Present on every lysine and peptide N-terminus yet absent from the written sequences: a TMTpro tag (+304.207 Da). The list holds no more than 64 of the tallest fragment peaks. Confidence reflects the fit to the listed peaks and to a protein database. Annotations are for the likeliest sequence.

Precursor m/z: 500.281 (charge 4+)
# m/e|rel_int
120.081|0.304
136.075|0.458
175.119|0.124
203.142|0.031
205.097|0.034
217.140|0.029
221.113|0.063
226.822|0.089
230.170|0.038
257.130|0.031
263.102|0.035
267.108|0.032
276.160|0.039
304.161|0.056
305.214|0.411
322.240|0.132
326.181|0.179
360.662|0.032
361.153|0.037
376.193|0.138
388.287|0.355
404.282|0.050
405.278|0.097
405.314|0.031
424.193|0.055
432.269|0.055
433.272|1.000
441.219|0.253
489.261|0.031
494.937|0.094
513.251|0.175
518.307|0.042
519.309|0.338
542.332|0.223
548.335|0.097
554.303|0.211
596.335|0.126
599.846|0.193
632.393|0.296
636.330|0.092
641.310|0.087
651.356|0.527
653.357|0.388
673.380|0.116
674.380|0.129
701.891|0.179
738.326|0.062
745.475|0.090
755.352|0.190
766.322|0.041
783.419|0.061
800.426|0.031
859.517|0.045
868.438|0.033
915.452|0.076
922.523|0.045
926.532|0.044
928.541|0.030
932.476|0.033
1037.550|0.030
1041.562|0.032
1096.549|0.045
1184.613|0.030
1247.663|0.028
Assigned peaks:
mz,ion
433.272,b1
651.356,y5
136.075,immonium Y
305.214,cleaved tag
653.357,b3
120.081,immonium F
441.219,y3
542.332,y6^2
554.303,y4
599.846,y7^2
326.181,y5^2
701.891,y9^2
674.380,b6^2
596.335,b2
175.119,y1
673.380,y8^2
548.335,int DK
405.278,a1
636.330,b3-17
915.452,b5
221.113,y3^2
783.419,y10^2
304.161,y2
424.193,y3-17
263.102,int FD
205.097,int GF
267.108,int HE
800.426,b4
Best hit: QYGFDKPLHER
Confidence in the match: 99%
Modified residues: only the fixed ones
Formula: C79[13C]14H142N20[15N]4O24
Monoisotopic mass: 1997.0980 Da
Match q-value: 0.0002
From protein: Peptide ABC transporter, permease protein (Bd0358, Q6MQU8)
Species: Bdellovibrio bacteriovorus
Order taken from the database: none
Further peaks fit a co-eluting peptide: VDLLNQHSNR [z=3] - y3 376.193, y4 513.251, b2 519.309, b3 632.393, y5 641.310, b4 745.475, y6 755.352, b5 859.517, y7 868.438, y9 1096.549

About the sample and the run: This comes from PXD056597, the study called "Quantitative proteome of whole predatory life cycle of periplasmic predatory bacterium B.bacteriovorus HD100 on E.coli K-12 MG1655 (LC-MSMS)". Species of origin: Bdellovibrio bacteriovorus HD100. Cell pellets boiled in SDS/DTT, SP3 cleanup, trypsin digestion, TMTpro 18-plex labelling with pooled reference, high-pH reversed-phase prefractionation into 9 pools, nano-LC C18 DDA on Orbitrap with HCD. The sample: strain: HD100 and K-12 MG1655; material: cell pellet; genotype: wild type; medium: Ca/HEPES buffer. The sample was digested using trypsin. Mass spectrometer used: Orbitrap Fusion Lumos.